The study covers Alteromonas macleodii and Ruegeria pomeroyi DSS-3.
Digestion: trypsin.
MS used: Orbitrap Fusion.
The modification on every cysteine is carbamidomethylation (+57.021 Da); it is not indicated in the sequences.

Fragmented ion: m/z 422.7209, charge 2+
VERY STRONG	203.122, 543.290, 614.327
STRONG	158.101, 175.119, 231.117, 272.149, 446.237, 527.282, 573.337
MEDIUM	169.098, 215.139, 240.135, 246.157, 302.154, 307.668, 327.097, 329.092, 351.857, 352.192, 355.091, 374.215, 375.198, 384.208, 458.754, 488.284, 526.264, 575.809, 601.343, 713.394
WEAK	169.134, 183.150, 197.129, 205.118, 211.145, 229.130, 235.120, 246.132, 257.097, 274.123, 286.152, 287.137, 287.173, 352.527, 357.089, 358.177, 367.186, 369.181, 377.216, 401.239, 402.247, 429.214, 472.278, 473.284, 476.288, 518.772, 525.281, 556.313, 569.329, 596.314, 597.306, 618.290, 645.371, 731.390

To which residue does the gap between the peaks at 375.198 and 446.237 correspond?
The spacing of 71.039 matches alanine (A), whose residue mass is 71.037.

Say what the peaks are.
203.122 [a2] | 614.327 [y6] | 543.290 [y5] | 272.149 [y5 2+] | 231.117 [b2] | 175.119 [y1] | 446.237 [y4] | 713.394 [y7] | 375.198 [y3] | 169.098 [AP internal] | 302.154 [b3] | 240.135 [APA internal] | 526.264 [y5-NH3] | 307.668 [y6 2+] | 358.177 [y3-NH3] | 597.306 [y6-NH3] | 287.137 [y2-NH3] | 596.314 [y6-H2O] | 286.152 [y2-H2O] | 429.214 [y4-NH3] | 525.281 [y5-H2O]

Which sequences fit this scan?
MVAPAAER 0.99

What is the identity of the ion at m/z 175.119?
The signal at m/z 175.119 corresponds to y1, namely the last residue (R), charge 1+.